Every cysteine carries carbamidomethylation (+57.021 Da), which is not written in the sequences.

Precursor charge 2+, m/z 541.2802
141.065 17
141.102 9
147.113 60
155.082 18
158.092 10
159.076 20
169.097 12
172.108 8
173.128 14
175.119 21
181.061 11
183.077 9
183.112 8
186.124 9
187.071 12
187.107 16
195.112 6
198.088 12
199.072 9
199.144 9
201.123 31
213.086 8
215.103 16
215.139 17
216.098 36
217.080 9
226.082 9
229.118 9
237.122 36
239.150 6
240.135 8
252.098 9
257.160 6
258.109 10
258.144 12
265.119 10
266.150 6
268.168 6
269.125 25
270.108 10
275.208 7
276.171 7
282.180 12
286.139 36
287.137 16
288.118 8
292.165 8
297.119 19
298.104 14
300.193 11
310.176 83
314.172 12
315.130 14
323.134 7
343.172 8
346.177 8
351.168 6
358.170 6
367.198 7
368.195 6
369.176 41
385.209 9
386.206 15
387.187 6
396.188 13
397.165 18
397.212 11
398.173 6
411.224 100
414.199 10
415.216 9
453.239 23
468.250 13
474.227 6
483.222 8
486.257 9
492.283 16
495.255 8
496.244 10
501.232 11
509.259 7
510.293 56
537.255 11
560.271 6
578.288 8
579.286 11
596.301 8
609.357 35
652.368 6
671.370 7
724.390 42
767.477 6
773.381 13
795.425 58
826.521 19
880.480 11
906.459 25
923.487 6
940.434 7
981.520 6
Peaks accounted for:
| m/z | ion |
|---|---|
| 147.113 | y1 |
| 310.176 | y2 |
| 411.224 | y3 |
| 510.293 | y4 |
| 609.357 | y5 |
| 724.390 | y6 |
| 795.425 | y7 |
| 923.487 | y8 |
| 159.076 | b2 |
| 287.137 | b3 |
| 358.170 | b4 |
| 292.165 | y2-H2O |
| 492.283 | y4-H2O |
| 906.459 | y8-NH3 |
| 453.239 | y8-H2O^2 |
| 141.065 | b2-H2O |
| 269.125 | b3-H2O |
| 270.108 | b3-NH3 |
| 282.180 | int. VVT-H2O |
| 286.139 | int. ADV |
| 300.193 | int. VVT |
| 314.172 | int. DVV |
| 315.130 | int. QAD |
| 385.209 | int. ADVV |
| 414.199 | int. QADV |
| 415.216 | int. DVVT |
ID: ASQADVVTYK (99%)
Formula: C47H76N12O17
Calculated monoisotopic mass: 1080.5451 Da
Precursor mass error: +0.7 ppm
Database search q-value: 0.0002
Organism: Madurella mycetomatis
Order taken from the database: A1-S2

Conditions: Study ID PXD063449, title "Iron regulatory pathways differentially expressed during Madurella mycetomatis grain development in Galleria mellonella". Organism(s): Madurella mycetomatis. Protease for the digest: trypsin. The spectra come from Q Exactive, and fragmentation was by HCD.